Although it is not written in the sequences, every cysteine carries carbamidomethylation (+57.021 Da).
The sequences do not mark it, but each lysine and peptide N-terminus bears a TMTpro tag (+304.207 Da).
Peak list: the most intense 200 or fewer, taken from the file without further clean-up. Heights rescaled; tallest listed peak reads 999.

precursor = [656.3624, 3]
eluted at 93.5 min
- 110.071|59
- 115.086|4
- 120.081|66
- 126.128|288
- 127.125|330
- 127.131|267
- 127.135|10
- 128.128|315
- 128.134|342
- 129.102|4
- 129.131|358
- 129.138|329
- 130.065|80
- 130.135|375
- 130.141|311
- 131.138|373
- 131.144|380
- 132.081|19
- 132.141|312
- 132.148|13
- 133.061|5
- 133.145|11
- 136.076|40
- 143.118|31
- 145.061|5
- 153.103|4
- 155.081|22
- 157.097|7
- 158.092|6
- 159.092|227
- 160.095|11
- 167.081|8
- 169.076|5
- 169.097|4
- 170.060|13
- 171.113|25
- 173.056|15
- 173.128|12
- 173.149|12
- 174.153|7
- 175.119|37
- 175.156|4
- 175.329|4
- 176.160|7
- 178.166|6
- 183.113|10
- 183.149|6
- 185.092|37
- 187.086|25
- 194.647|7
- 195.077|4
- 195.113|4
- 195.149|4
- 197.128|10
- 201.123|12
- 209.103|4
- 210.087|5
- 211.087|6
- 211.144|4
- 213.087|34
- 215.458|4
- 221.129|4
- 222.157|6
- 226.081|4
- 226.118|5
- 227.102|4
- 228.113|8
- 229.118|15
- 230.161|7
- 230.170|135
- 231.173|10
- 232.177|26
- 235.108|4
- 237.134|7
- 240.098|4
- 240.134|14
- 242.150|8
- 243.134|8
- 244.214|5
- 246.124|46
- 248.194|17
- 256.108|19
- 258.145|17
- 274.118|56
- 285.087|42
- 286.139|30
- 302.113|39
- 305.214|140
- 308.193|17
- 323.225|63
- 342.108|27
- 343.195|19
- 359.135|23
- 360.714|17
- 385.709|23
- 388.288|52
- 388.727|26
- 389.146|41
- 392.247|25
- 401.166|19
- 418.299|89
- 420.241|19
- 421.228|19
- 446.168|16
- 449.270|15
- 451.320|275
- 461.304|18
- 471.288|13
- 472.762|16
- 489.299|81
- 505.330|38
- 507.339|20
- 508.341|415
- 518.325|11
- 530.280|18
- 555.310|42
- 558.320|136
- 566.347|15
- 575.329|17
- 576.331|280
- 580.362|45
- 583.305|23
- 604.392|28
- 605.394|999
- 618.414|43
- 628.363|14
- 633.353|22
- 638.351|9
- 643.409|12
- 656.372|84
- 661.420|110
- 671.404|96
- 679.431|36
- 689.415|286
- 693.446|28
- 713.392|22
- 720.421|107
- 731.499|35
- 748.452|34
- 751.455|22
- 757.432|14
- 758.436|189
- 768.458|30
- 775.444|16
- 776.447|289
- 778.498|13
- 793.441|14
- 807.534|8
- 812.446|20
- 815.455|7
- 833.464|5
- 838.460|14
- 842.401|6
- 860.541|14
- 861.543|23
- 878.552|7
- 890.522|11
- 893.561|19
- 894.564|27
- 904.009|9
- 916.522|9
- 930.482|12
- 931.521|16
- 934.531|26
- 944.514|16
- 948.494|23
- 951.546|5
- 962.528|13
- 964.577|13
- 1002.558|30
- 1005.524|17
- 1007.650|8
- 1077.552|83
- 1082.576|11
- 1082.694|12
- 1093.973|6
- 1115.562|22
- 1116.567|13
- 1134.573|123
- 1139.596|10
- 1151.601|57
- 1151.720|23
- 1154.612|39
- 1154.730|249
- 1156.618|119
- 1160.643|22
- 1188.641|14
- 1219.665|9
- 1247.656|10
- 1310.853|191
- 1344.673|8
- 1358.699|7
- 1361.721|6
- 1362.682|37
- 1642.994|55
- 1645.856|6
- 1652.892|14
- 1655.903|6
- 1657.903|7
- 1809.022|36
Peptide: PSSISWDGLDPGK
Match confidence: confident
Could also be: nothing close
Chemical formula: C76[13C]14H141N17[15N]4O27; Mass error: -0.2 ppm; Matched intensity: 73%; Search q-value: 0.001; Protein: Phosphatidylethanolamine-binding protein 1 (Pebp1, P70296); Residues: 50-62; Species: Mus musculus; Neutral mass: 1966.065 Da
Identified fragments: 126.128 -> reporter; 127.125 -> reporter; 127.131 -> reporter; 127.135 -> reporter; 128.128 -> reporter; 128.134 -> reporter; 129.131 -> reporter; 129.138 -> reporter; 130.135 -> reporter; 130.141 -> reporter; 131.138 -> reporter; 131.144 -> reporter; 132.141 -> reporter; 132.148 -> reporter; 133.145 -> reporter; 143.118 -> int(GL-CO); 145.061 -> int(DG-CO); 155.081 -> int(PG); 159.092 -> imm(W); 160.095 -> imm(W) iso1; 171.113 -> int(GL); 173.056 -> int(DG); 173.128 -> int(SI-CO); 183.113 -> int(SI-H2O); 185.092 -> int(DP-CO); 201.123 -> int(SI); 213.087 -> int(DP); 229.118 -> int(LD); 246.124 -> int(SW-CO); 256.108 -> int(SW-H2O); 274.118 -> int(SW); 286.139 -> int(DGL); 302.113 -> int(WD); 305.214 -> tag ion; 359.135 -> int(WDG); 360.714 -> y4++; 389.146 -> int(SWD); 401.166 -> int(DGLD); 446.168 -> int(SWDG); 451.320 -> y1; 461.304 -> a2; 471.288 -> b2-H2O; 489.299 -> b2; 508.341 -> y2; 558.320 -> b3-H2O; 576.331 -> b3; 605.394 -> y3; 661.420 -> a4; 671.404 -> b4-H2O; 689.415 -> b4; 720.421 -> y4; 748.452 -> a5; 758.436 -> b5-H2O; 776.447 -> b5; 890.522 -> y6; 934.531 -> a6; 944.514 -> b6-H2O; 962.528 -> b6; 1077.552 -> b7; 1134.573 -> b8; 1219.665 -> a9; 1247.656 -> b9; 1344.673 -> b10-H2O; 1362.682 -> b10

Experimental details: Organism of origin: Mus musculus. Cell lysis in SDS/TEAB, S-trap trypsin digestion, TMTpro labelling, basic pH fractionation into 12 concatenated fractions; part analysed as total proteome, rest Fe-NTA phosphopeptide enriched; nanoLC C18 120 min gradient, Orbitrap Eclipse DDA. Sample details: material: chondrocytes; extract: total protein (unenriched); fraction: 07. Digestion was done with trypsin.